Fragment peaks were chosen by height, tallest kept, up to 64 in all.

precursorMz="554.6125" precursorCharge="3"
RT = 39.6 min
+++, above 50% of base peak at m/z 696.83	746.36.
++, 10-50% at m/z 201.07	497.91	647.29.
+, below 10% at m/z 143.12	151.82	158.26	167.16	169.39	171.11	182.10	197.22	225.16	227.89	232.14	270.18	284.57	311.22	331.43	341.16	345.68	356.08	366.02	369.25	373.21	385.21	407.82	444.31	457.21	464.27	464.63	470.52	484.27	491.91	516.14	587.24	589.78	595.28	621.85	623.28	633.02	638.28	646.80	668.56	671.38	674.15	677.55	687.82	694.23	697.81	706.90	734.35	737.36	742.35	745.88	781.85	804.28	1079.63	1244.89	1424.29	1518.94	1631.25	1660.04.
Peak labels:
mz,ion
232.14,y2 +GR
595.28,y5 +TFD
742.35,y6 +F
589.78,y10++
647.29,y11++ +N[Deamidated]
696.83,y12++ +V
746.36,y13++ +V
497.91,y13+++
171.11,b2 +AV
270.18,b3 +V
369.25,b4 +V
484.27,b5 +N[Deamidated]
638.28,y11-H2O++
687.82,y12-H2O++
737.36,y13-H2O++
143.12,a2
Top candidate: AVVVN[Deamidated]GQ[Deamidated]HIFTFDGR - confident, 99%
Formula: C75H112N20O23 | Bonds covered: 7 of 14 | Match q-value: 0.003

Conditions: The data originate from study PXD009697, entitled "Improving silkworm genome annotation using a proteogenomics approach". Source species: Bombyx mori. Protein cleavage by trypsin. Spectra from LTQ Orbitrap.